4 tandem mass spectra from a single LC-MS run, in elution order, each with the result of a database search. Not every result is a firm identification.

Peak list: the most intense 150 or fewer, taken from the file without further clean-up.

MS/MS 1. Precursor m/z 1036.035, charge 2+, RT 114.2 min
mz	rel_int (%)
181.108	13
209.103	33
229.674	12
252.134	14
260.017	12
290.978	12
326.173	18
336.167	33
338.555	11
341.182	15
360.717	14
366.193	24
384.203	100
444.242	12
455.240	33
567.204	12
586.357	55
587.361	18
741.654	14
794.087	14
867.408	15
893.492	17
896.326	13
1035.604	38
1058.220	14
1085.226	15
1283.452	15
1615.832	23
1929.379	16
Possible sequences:
1) FVHAPEVITM(+15.99)EDVPATAVK selected as M+1, low
Interpreted peaks: 586.357: y6, 1615.832: y15, 384.203: b3, 455.240: b4, 893.492: b8, 366.193: b3-H2O, 181.108: HA-CO internal, 209.103: HA internal, 326.173: PEV internal, 341.182: PATA internal, 587.361: y6 isotope

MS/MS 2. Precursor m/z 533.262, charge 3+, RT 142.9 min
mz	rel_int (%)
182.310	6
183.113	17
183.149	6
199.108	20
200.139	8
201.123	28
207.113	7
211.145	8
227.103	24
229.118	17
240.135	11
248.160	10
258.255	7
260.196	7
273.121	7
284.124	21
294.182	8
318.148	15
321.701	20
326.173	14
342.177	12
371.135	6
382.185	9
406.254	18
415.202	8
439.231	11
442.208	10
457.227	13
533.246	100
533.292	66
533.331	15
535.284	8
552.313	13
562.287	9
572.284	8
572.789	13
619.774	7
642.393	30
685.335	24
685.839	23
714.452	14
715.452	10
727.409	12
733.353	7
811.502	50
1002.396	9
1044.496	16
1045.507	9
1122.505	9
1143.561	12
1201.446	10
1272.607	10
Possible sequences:
1) LDPEVFEAIANETK and a sodium ion in place of a proton (+21.982 Da), position not fixed by the fragments, low
Interpreted peaks: 248.160: y2, 562.287: y5, 1044.496: y9, 1143.561: y10, 572.284: y10++, 1272.607: y11, 685.335: y12++, 457.227: y12+++, 229.118: b2, 326.173: b3, 201.123: a2, 685.839: y12++ isotope, 1045.507: y9 isotope

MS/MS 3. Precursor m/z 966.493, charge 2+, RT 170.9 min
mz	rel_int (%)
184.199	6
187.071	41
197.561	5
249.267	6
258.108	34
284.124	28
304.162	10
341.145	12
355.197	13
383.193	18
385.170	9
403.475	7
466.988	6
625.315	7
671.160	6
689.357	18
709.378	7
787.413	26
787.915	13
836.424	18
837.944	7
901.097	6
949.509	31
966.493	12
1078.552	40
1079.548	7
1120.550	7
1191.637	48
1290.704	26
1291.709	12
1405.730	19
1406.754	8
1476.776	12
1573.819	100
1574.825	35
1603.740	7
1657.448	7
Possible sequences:
1) DAATPADVLELFKQEER, high
Interpreted peaks: 304.162: y2, 689.357: y5, 836.424: y6, 949.509: y7, 1078.552: y8, 1191.637: y9, 1290.704: y10, 1405.730: y11, 1476.776: y12, 1573.819: y13, 787.413: y13++, 837.944: y14++, 187.071: b2, 258.108: b3, 341.145: b4-H2O, 966.493: precursor++, 284.124: PAD internal, 383.193: PADV internal, 385.170: TPAD internal, 625.315: PADVLE internal, 787.915: y13++ isotope, 1079.548: y8 isotope, 1291.709: y10 isotope, 1574.825: y13 isotope

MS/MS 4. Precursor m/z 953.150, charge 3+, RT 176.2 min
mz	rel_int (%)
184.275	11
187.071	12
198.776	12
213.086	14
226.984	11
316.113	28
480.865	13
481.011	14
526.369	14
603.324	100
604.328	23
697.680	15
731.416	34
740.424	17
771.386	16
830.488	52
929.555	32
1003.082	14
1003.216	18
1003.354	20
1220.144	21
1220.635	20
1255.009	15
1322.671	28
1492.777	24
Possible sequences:
1) GEEIDKVFGFELGIDDYVVKPFSPR selected as M+1, fairly high
Interpreted peaks: 603.324: y5, 731.416: y6, 830.488: y7, 929.555: y8, 1322.671: y11, 1492.777: y13, 187.071: b2, 316.113: b3, 771.386: b7, 604.328: y5 isotope

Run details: organism=Chlorobaculum tepidum TLS. Sample conditions: material: whole cell lysate; time: 40 hours post incubation. The protease here was trypsin. Acquired with HCD fragmentation.